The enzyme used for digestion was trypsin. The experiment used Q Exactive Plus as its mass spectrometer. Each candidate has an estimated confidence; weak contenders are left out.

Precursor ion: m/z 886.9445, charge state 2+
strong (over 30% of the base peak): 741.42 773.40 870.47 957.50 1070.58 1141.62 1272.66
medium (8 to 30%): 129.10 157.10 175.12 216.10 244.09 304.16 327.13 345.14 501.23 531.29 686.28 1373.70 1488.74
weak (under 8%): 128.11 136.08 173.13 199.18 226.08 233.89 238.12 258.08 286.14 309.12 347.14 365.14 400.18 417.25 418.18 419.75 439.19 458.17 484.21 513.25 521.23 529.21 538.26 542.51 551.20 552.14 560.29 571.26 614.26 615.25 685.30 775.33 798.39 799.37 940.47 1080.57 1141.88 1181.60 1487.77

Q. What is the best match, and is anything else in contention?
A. GVENTMALSEPINIER 0.99

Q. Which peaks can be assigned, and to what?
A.
mz,ion
129.10,a2
157.10,b2
175.12,y1
216.10,int(NT)
226.08,int(EN-18)
244.09,int(EN)
286.14,b3
304.16,y2
327.13,int(ENT-18)
345.14,int(ENT)
347.14,int(NTM)
417.25,y3
484.21,b5-17
501.23,b5
531.29,y4
614.26,b6-18
615.25,b6-17
685.30,b7-18
686.28,b7-17
741.42,y6
798.39,b8-18
799.37,b8-17
870.47,y7
940.47,y8-17
957.50,y8
1070.58,y9
1141.62,y10
1272.66,y11
1373.70,y12

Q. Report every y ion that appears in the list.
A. y1, y2, y3, y4, y6, y7, y8, y9, y10, y11 and y12.

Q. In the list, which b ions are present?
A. b2, b3 and b5.

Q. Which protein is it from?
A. Phosphatidate phosphatase PAH2 (PAH2, Q9FMN2), residues 440 to 455 (not unique: other genes encoding it, 1).